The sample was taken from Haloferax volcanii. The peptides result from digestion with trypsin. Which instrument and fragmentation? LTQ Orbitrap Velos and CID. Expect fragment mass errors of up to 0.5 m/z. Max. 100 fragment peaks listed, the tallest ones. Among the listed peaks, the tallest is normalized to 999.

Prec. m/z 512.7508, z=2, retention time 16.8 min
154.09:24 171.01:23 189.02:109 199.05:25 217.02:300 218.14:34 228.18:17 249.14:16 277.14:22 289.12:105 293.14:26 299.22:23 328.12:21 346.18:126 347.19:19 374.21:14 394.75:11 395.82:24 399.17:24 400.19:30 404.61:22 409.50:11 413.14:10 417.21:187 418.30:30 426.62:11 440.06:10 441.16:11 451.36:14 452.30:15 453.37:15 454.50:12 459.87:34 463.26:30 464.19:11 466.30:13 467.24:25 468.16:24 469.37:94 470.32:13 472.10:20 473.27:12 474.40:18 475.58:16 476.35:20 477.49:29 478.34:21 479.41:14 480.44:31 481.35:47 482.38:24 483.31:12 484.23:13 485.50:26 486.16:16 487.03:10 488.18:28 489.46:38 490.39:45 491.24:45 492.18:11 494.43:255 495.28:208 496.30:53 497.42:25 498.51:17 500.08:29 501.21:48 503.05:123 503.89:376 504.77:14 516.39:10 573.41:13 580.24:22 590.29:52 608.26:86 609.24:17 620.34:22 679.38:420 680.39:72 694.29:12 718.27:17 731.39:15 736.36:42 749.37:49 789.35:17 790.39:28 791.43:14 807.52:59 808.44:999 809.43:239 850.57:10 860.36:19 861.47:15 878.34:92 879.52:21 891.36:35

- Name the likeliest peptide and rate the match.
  {"SEEYVQAAK": "high"}

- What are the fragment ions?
  a2 (189.02), b2-H2O (199.05), b2 (217.02), y2 (218.14), y3 (289.12), b3-H2O (328.12), b3 (346.18), y4-NH3 (400.19), y4 (417.21), y4 13C (418.30), y8(2+) (469.37), b4-H2O (491.24), b4-H2O 13C (492.18), precursor-H2O(2+) (503.89), a5 (580.24), b5-H2O (590.29), b5 (608.26), b5 13C (609.24), y6 (679.38), y6 13C (680.39), b6 (736.36), y7 (808.44), y7 13C (809.43), b8 (878.34), b8 13C (879.52)

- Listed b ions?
  b2, b3, b5, b6 and b8.

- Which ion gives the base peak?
  Identity of m/z 808.44: y7 - the last 7 residues (EYVQAAK), charge 1+.

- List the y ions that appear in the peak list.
  y2, y3, y4, y6, y7 and y8.

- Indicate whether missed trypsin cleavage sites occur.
  Missed sites: 0.